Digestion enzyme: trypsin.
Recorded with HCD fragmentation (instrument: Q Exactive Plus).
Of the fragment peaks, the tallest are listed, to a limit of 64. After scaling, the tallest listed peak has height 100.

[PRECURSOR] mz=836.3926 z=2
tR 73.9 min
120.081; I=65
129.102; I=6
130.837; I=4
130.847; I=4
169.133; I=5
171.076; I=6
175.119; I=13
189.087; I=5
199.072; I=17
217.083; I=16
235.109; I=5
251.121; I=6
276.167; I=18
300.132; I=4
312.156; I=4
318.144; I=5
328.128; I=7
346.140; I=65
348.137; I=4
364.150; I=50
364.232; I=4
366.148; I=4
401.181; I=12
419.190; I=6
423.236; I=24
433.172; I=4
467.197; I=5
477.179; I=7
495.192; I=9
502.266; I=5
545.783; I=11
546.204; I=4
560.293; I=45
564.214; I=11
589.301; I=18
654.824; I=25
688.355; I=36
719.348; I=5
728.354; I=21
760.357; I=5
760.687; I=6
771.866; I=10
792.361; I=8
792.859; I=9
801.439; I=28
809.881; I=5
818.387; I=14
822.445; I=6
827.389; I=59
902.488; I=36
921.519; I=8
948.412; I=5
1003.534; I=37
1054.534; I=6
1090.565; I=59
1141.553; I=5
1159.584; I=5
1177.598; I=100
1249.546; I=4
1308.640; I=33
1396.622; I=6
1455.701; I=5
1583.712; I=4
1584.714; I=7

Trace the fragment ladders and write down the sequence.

Precursor m/z 836.3926 at 2+ works out to 1670.771 Da neutral mass.

Beginning at water plus a proton (19.018), read the y ions from the C-terminus:
y1 175.119: +156.101 = R
y2 276.167: +101.048 = T
y3 423.236: +147.069 = F
y4 560.293: +137.057 = H
y5 688.355: +128.062 = Q
y6 801.439: +113.084 = L/I
y7 902.488: +101.049 = T
y8 1003.534: +101.046 = T
y9 1090.565: +87.031 = S
y10 1177.598: +87.033 = S
y11 1308.640: +131.042 = M
y12 1455.701: +147.061 = F
The whole peptide (MH+) lies 216.08 above the last y ion, matching a gap that fits D + T, or E + S (order open)

b-ion series, N-terminus onward, starting at 1.007 (a proton):
b2 217.083: +216.076 = a gap that fits D + T, or E + S (order open)
b3 364.150: +147.067 = F
b4 495.192: +131.042 = M
b ion 1249.546: +754.354 = a gap that this step does not resolve
b ion 1396.622: +147.076 = F
Delta (MH+ - H2O - last b): 257.15 = a gap that fits E + K, or R + T (order open)

Reading, N- to C-terminus: {216.076}FMSSTTLQHFTR (unresolved stretches are given as masses). L is written for L/I.

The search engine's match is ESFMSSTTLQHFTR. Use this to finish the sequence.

ES weighs 216.075, for the gap of 216.076.
Total: 1670.772 Da calculated, 1670.771 Da from the precursor.

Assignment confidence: secure, 99%
Fragment matches:
Imm-F 120.081
y1 175.119
a2 189.087
b2-H2O 199.072
b2 217.083
int(SF) 235.109
y2 276.167
b3-H2O 346.140
int(SFM-H2O) 348.137
b3 364.150
int(SFM) 366.148
y3 423.236
a4 467.197
b4-H2O 477.179
b4 495.192
y8++ 502.266
y9++ 545.783
y4 560.293
b5-H2O 564.214
y10++ 589.301
y11++ 654.824
y5 688.355
y12-H2O++ 719.348
y12++ 728.354
y13++ 771.866
y6 801.439
p-H2O++ 827.389
y7 902.488
y8 1003.534
y9 1090.565
y10-H2O 1159.584
y10 1177.598
b11 1249.546
y11 1308.640
b12 1396.622
y12 1455.701